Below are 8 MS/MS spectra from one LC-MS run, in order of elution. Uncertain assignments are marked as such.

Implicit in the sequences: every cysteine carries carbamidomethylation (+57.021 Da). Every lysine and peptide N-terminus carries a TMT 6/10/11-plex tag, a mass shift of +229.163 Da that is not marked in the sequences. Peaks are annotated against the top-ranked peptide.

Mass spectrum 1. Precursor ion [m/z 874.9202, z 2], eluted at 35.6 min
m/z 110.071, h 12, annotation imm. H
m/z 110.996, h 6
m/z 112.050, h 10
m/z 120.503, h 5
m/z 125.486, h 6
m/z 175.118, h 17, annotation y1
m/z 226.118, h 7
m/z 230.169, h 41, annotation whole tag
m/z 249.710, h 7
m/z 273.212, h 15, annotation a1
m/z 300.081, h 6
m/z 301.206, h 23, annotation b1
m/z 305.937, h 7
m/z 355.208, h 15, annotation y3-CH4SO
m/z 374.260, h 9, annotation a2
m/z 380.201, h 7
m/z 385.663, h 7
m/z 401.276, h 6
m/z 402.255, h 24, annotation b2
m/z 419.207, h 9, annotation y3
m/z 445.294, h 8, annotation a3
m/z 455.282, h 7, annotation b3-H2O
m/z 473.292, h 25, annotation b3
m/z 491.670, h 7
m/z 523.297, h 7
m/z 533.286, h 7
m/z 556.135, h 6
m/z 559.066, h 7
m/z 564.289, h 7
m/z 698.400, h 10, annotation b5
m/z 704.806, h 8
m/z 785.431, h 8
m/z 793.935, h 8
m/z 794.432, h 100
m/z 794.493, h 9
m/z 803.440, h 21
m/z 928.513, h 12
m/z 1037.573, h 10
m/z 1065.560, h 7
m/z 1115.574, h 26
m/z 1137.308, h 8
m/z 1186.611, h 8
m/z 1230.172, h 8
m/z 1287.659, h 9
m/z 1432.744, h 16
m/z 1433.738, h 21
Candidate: ATAPQTQHVS[+79.9663]PM[+15.9949]R
Confidence: 75%
Next best: ATAPQT[+79.9663]QHVSPM[+15.9949]R - 25%

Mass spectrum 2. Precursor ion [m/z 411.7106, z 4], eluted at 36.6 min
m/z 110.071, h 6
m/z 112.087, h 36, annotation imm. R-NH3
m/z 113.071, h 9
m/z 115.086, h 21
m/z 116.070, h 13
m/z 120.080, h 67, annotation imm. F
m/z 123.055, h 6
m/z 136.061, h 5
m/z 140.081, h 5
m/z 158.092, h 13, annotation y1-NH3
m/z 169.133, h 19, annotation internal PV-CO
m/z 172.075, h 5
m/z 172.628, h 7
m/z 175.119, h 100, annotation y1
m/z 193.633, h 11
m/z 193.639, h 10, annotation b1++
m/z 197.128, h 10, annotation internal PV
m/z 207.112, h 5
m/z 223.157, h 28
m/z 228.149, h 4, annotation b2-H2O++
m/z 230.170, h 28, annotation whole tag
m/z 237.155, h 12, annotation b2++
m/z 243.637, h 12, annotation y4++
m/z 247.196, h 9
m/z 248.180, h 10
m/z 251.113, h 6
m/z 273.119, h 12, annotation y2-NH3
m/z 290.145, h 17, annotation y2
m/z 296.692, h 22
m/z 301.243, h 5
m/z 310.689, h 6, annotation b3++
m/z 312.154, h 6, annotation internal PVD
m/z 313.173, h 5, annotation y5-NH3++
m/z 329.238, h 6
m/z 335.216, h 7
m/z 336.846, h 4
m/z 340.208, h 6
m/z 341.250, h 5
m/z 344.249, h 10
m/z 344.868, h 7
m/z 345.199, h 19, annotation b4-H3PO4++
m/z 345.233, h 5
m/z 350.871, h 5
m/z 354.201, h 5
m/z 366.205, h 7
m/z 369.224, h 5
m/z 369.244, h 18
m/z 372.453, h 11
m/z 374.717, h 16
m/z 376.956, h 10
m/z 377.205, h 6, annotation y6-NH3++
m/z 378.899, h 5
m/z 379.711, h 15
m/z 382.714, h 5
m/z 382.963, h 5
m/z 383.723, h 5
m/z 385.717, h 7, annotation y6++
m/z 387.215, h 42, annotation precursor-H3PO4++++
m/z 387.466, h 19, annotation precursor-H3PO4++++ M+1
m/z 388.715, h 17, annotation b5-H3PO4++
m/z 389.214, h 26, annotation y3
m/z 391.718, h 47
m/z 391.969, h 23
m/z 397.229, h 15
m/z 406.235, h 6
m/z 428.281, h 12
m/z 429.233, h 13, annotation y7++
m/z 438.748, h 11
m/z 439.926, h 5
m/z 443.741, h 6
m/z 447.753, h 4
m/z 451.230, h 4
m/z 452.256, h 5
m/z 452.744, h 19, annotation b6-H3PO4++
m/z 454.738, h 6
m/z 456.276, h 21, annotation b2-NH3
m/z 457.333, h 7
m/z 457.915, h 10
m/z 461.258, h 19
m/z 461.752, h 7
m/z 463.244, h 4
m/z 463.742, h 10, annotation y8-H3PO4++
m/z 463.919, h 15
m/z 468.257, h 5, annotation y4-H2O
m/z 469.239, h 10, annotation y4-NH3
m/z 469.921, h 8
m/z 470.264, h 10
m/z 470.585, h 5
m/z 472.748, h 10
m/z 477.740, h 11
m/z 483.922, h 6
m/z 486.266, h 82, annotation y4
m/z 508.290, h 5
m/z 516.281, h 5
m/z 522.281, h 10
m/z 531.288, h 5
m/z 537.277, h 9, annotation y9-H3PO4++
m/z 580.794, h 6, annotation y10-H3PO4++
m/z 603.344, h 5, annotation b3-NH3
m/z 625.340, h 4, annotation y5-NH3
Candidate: RSFS[+79.9663]SQRPVDR
Confidence: 90%
Next best: RSFSS[+79.9663]QRPVDR - 10%
Calculated mass: 1642.8144 Da | Intensity explained: 52%

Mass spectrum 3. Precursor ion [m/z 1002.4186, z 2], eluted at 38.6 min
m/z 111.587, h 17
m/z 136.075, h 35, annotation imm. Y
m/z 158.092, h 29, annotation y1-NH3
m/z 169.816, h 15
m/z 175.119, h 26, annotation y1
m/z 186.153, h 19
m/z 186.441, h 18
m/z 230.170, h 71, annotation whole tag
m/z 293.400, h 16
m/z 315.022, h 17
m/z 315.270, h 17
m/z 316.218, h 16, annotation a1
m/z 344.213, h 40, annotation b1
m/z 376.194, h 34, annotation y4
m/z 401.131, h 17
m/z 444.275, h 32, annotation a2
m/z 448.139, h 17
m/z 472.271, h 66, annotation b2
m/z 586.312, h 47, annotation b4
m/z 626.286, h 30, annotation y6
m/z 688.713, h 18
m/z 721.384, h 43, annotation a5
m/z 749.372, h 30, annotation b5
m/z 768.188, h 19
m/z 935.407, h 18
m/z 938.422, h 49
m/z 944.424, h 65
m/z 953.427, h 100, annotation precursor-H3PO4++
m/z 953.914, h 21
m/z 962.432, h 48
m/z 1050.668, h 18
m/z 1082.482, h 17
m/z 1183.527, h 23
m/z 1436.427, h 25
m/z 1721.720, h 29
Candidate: NQGGYGGSSSSS[+79.9663]SYGSGR
Confidence: 30%
Next best: NQGGYGGS[+79.9663]SSSSSYGSGR - 15%; NQGGYGGSS[+79.9663]SSSSYGSGR - 15%; NQGGYGGSSS[+79.9663]SSSYGSGR - 15%

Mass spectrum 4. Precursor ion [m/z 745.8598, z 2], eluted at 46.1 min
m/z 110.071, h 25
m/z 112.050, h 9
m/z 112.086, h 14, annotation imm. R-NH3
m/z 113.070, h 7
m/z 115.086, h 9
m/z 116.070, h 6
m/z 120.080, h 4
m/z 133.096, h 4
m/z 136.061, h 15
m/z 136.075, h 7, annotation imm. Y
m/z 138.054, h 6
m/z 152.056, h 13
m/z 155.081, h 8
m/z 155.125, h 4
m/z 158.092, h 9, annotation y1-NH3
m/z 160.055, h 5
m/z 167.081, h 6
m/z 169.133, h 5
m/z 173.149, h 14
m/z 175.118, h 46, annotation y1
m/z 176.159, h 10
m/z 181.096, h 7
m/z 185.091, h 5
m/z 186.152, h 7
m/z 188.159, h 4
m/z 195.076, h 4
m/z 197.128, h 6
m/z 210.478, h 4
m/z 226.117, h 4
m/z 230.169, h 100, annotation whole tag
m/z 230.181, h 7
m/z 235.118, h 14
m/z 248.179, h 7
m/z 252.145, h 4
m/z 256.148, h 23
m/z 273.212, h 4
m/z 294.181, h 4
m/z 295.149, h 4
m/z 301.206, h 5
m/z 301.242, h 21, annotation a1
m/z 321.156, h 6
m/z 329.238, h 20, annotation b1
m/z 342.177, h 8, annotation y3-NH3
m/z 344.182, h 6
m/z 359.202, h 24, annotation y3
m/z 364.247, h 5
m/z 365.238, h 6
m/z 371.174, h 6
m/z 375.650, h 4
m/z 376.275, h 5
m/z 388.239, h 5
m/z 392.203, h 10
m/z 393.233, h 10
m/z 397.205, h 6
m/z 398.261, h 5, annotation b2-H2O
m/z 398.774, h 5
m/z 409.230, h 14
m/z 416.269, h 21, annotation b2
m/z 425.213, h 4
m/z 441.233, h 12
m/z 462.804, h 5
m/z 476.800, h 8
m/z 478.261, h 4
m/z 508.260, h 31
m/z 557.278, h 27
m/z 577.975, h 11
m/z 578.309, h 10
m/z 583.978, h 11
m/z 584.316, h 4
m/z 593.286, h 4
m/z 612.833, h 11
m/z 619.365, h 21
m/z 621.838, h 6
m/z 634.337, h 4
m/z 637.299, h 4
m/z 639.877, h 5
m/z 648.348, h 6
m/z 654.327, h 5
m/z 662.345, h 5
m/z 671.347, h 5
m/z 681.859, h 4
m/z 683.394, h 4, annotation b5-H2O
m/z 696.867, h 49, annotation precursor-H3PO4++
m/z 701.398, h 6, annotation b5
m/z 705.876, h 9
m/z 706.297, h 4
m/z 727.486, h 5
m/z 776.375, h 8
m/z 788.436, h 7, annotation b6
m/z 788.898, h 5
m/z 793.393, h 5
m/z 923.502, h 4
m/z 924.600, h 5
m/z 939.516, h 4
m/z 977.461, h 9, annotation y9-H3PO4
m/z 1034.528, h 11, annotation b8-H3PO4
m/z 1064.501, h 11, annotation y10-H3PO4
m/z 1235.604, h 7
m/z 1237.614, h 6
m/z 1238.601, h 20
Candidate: VSPSTSYT[+79.9663]PSR
Confidence: 95%
Calculated mass: 1489.7017 Da | Intensity explained: 37%

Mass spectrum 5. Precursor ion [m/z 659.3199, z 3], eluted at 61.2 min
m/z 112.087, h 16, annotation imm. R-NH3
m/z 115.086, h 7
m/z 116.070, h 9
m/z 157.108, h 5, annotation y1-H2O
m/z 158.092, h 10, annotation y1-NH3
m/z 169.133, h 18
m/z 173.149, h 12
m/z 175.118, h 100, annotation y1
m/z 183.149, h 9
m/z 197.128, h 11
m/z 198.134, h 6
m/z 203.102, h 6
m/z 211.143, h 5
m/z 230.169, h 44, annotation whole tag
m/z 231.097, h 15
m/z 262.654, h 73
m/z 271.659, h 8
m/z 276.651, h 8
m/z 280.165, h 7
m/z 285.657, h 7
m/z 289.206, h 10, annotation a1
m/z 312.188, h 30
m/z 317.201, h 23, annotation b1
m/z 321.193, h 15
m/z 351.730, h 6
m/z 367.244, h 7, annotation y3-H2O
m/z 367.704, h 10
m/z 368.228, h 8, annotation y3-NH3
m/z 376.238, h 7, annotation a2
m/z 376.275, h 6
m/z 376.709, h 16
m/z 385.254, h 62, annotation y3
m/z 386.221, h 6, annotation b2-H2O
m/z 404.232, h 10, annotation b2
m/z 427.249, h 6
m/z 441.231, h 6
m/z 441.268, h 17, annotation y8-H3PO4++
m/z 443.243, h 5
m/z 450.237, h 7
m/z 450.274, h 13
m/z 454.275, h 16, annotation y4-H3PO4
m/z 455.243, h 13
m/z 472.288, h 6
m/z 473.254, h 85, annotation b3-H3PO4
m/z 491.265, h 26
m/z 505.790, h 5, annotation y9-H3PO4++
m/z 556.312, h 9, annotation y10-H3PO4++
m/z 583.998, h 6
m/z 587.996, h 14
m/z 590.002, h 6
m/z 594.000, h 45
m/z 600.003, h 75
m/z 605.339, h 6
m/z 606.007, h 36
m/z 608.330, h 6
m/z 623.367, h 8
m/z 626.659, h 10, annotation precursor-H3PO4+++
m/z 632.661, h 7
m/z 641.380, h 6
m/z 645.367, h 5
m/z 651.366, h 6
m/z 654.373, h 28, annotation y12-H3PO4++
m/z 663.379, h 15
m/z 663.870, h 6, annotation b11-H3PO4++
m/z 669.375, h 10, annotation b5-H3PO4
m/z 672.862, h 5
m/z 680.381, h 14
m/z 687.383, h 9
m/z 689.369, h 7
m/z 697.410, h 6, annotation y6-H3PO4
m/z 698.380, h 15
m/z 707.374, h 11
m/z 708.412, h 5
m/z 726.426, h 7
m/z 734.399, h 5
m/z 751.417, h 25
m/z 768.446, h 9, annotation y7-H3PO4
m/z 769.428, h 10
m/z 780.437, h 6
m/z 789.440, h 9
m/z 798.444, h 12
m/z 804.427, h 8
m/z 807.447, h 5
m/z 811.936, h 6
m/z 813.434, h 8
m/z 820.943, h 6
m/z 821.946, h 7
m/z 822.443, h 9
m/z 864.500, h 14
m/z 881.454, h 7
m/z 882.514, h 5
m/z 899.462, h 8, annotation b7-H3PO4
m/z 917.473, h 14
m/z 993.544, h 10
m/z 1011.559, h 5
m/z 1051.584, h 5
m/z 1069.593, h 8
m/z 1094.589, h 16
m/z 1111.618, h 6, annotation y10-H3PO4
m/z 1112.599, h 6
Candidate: SSS[+79.9663]PVTELASRS[+79.9663]PIR
Confidence: 90%
Calculated mass: 1974.9380 Da | Intensity explained: 37%

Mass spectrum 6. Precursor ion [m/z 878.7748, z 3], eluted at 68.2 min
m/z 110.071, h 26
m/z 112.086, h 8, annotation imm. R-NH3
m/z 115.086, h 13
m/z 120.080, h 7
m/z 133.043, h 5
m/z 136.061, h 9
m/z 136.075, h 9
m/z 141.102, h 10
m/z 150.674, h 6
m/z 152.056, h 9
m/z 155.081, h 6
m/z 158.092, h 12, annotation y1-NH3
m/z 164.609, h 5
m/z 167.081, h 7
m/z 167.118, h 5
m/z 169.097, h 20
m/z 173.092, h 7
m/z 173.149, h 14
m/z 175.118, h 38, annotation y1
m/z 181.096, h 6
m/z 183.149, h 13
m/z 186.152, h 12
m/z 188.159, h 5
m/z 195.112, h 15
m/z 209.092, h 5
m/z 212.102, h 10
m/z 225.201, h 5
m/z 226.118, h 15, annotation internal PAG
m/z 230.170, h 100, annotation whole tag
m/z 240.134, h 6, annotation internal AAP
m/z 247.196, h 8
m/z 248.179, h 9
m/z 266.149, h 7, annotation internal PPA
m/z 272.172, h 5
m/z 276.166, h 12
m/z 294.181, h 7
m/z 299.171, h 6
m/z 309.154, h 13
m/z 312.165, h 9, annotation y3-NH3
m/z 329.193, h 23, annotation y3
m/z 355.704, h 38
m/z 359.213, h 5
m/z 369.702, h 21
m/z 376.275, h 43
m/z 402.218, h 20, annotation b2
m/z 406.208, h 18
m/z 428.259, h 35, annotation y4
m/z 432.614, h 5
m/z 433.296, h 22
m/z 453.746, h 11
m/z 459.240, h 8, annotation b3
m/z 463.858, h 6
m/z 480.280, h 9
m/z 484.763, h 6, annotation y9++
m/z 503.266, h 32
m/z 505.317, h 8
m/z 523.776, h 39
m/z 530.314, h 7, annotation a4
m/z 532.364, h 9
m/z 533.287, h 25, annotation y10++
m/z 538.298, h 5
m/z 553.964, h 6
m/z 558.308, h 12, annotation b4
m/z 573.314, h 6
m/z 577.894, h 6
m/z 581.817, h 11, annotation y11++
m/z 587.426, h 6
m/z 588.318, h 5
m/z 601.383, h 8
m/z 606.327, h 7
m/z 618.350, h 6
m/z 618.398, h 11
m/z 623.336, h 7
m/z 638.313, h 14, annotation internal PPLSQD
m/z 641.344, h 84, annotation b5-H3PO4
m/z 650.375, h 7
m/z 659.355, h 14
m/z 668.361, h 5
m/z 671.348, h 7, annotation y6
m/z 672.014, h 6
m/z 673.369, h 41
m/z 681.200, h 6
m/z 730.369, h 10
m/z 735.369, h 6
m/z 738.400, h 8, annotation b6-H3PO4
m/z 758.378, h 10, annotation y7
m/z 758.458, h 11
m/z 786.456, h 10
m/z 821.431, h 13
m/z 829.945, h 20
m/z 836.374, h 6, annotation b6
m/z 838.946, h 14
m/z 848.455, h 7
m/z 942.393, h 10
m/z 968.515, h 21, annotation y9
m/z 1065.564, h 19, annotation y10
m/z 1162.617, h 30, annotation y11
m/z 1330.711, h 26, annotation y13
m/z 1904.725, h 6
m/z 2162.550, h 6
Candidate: GDGVT[+79.9663]PPAGTAAPAPPPLSQDVPGR
Confidence: 98%
Calculated mass: 2633.3053 Da | Intensity explained: 41%

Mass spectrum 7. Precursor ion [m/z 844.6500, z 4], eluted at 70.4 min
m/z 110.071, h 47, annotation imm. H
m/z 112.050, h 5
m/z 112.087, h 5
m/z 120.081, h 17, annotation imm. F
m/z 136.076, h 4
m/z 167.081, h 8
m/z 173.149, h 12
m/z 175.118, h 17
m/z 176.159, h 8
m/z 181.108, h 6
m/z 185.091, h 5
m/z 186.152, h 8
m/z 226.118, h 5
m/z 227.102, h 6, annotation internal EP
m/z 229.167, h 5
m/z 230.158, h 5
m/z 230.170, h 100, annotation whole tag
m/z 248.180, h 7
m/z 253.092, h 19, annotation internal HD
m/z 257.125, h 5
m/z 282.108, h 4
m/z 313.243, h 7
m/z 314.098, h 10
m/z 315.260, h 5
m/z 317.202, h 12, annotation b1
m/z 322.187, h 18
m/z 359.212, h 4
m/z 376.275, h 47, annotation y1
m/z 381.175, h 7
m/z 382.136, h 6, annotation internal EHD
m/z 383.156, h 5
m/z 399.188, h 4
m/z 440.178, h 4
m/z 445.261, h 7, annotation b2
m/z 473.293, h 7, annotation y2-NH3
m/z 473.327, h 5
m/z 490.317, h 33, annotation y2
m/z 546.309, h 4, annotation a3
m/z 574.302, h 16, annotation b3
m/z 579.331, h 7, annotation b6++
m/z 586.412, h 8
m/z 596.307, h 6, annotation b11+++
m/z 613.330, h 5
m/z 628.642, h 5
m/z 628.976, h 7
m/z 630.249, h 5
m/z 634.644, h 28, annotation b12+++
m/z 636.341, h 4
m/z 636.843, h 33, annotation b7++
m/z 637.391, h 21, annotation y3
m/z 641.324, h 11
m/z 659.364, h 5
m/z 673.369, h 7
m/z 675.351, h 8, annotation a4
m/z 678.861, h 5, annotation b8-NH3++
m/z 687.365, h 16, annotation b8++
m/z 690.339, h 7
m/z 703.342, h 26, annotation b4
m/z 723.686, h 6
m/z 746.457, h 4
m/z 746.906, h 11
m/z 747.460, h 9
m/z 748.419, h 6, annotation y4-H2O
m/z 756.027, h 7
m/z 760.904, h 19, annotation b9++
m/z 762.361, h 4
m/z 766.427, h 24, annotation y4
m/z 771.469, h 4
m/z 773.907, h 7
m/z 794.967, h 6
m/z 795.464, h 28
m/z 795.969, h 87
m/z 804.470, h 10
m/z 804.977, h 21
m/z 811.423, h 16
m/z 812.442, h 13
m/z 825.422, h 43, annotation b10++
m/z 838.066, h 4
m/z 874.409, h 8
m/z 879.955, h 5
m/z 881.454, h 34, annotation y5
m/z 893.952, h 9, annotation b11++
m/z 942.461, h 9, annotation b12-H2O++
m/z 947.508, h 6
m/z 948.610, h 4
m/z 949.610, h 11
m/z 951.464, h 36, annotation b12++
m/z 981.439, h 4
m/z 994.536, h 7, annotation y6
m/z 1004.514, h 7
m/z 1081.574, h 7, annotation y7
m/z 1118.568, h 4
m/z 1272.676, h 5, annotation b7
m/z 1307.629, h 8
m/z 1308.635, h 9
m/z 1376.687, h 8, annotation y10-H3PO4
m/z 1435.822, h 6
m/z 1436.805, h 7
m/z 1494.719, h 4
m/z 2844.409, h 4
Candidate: SQEEPKDTFEHDPS[+79.9663]ESIDEFNK
Confidence: 80%
Next best: SQEEPKDTFEHDPSES[+79.9663]IDEFNK - 15%

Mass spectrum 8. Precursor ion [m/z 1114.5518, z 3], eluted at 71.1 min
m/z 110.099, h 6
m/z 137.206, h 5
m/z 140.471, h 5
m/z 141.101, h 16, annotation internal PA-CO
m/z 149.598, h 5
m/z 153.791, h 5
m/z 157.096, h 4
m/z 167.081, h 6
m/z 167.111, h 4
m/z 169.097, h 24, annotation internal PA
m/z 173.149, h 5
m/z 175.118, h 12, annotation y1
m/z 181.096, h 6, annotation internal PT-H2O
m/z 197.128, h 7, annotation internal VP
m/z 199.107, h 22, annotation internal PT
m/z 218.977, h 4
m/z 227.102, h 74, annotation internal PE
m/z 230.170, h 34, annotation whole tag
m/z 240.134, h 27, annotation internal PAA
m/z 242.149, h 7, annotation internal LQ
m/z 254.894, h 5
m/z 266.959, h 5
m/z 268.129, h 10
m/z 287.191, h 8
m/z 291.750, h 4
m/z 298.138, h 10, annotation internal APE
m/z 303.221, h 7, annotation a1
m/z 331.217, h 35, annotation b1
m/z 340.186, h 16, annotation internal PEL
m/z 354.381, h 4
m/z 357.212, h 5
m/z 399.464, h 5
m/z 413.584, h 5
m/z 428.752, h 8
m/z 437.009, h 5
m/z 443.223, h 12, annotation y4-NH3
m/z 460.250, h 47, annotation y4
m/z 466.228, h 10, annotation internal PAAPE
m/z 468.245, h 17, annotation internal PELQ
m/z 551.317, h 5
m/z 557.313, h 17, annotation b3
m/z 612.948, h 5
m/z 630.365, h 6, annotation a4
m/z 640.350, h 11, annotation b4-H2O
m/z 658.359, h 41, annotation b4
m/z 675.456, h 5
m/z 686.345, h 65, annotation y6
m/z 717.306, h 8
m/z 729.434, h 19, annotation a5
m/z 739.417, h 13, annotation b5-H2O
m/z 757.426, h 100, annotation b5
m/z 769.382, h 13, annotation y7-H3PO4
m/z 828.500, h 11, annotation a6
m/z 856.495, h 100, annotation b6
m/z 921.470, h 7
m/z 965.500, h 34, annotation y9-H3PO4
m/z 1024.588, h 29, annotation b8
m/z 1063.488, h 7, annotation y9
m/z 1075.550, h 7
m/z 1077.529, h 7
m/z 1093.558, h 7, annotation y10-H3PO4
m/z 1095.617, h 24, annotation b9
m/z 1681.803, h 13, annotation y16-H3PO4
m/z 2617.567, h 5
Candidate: TPETVVPAAPELQPSTSTDQPVT[+79.9663]PEPTSR
Confidence: 99%
Calculated mass: 3340.6279 Da | Intensity explained: 85% | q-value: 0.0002

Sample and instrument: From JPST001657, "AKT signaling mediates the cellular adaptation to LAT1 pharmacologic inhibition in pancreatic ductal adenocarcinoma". Source organism: Homo sapiens. The peptides come from proteins digested with trypsin. Recorded on Q Exactive.